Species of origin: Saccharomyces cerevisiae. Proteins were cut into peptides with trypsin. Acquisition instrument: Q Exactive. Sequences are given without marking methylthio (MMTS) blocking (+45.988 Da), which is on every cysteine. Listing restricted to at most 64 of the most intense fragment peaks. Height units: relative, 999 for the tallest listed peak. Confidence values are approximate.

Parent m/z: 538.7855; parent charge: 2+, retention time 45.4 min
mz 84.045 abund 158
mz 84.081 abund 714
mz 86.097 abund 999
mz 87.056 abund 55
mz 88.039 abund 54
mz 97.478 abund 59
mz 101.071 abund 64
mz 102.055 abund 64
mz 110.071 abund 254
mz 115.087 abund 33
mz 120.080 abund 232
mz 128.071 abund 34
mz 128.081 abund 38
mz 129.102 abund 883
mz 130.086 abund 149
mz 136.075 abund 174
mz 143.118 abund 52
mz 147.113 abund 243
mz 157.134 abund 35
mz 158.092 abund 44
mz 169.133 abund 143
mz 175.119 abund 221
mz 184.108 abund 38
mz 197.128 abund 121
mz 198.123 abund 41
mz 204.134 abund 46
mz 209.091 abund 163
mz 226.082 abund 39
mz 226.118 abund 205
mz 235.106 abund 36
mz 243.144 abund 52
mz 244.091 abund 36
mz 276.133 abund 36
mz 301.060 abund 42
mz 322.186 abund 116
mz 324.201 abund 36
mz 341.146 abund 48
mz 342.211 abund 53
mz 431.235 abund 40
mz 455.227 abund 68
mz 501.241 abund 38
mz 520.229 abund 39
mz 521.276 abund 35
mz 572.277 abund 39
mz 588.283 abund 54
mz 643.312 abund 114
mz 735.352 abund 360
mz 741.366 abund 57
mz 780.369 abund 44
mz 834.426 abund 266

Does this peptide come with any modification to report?
No, nothing to report.

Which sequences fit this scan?
NKVFHEFR
Certainty: highly likely, 95%

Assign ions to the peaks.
{"imm. E-H2O": 84.05, "imm. K-NH3": 84.08, "a1": 87.06, "imm. E": 102.06, "imm. H": 110.07, "imm. F": 120.08, "y1-NH3": 158.09, "y1": 175.12, "b2-NH3": 226.12, "b2": 243.14, "y2": 322.19, "b3-H2O": 324.20, "b3": 342.21, "y4": 588.28, "y5": 735.35, "y6": 834.43}

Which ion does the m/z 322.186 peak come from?
The peak at m/z 322.186 is assigned to y2, which represents the last 2 residues (FR), charge 1+.

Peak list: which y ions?
y1, y2, y4, y5 and y6.

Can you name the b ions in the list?
b2 and b3.